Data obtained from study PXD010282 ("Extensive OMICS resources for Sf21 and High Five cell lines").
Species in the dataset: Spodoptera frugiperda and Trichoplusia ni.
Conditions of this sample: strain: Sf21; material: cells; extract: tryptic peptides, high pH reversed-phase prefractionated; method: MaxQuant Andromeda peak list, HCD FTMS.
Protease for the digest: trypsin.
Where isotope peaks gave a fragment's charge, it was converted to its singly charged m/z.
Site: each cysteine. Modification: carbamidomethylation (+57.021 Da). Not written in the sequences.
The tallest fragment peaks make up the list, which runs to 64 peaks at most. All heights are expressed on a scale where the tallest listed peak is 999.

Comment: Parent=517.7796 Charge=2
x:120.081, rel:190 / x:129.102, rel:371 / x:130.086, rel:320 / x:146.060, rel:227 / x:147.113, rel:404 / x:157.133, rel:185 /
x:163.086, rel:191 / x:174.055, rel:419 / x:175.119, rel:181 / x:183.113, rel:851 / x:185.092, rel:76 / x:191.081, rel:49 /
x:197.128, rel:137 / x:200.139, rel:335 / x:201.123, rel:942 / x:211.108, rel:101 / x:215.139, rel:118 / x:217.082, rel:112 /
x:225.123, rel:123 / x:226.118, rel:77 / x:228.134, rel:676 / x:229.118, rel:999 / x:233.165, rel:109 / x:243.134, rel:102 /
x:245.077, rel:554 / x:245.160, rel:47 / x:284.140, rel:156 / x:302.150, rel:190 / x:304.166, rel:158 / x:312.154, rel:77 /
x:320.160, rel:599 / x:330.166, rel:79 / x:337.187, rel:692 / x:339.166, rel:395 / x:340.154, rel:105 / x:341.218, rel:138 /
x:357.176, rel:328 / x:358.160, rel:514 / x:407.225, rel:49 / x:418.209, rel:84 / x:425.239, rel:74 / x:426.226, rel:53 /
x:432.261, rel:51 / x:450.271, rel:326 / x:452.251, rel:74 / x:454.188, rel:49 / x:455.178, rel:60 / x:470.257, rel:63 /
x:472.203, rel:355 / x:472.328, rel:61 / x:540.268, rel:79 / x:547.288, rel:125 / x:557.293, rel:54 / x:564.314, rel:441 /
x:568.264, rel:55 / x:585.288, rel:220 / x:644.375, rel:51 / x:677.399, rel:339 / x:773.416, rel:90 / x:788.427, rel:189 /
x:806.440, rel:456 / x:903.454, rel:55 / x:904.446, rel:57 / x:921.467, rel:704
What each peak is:
m/z 147.113: y1
m/z 337.187: y2
m/z 450.271: y3
m/z 564.314: y4
m/z 677.399: y5
m/z 806.440: y6
m/z 921.467: y7
m/z 229.118: b2
m/z 358.160: b3
m/z 585.288: b5
m/z 129.102: y1-H2O
m/z 130.086: y1-NH3
m/z 320.160: y2-NH3
m/z 432.261: y3-H2O
m/z 547.288: y4-NH3
m/z 788.427: y6-H2O
m/z 903.454: y7-H2O
m/z 904.446: y7-NH3
m/z 211.108: b2-H2O
m/z 340.154: b3-H2O
m/z 568.264: b5-NH3
m/z 201.123: a2
m/z 330.166: a3
m/z 557.293: a5
m/z 200.139: LN-CO internal
m/z 215.139: EL-CO internal
m/z 217.082: DE-CO internal
m/z 225.123: EL-H2O internal
m/z 228.134: LN internal
m/z 243.134: EL internal
m/z 245.077: DE internal
m/z 304.166: LW(+3.99) internal
m/z 339.166: ELN-H2O internal
m/z 341.218: LNL internal
m/z 357.176: ELN internal
m/z 418.209: NLW(+3.99) internal
m/z 470.257: ELNL internal
m/z 472.203: DELN internal
Peptide candidates: {"LDELNLW(+3.99)K": "80%", "LDELNIW(+3.99)K": "5%"}
Measured neutral mass: 1033.545 Da